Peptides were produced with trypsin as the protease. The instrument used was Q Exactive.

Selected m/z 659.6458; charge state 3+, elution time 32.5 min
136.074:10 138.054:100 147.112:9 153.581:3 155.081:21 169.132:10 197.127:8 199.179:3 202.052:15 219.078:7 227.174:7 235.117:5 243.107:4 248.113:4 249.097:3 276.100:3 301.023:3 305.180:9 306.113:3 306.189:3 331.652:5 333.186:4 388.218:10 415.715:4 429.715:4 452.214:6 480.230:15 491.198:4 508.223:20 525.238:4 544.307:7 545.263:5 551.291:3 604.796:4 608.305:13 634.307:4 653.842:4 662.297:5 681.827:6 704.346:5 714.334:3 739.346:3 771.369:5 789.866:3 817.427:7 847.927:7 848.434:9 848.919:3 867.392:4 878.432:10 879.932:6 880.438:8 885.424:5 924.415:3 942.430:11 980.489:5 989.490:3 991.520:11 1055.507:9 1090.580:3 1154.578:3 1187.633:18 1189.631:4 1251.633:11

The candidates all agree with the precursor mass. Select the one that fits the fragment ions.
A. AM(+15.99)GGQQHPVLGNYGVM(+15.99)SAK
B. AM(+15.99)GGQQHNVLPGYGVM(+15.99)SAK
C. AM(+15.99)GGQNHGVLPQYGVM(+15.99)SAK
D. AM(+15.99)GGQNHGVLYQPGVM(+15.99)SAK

AM(+15.99)GGQQHPVLGNYGVM(+15.99)SAK, candidate A.

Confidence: high, 99%
Annotated peaks: y1 +K at 147.112 | y3 +SA at 305.180 | y4 +M(+15.99) at 452.214 | y5 +V at 551.291 | y6 +G at 608.305 | y7 +Y at 771.369 | y8 +N at 885.424 | y9 +G at 942.430 | y10 +L at 1055.507 | y11 +V at 1154.578 | y12 +P at 1251.633 | y17++ at 879.932 | b2 +AM(+15.99) at 219.078 | b3 +G at 276.100 | y4-CH4SO at 388.218 | y6-CH4SO at 544.307 | y8-H2O at 867.392 | y9-CH4SO at 878.432 | y9-H2O at 924.415 | y10-CH4SO at 991.520 | y11-CH4SO at 1090.580 | y12-CH4SO at 1187.633 | y17-CH4SO++ at 847.927 | b2-CH4SO at 155.081 | b6-CH4SO at 525.238 | b7-CH4SO at 662.297 | int GGQ at 243.107 | int M(+15.99)SA at 306.113 | Imm-Y at 136.074 | y17-CH4SO++ isotope at 848.434 | y17++ isotope at 880.438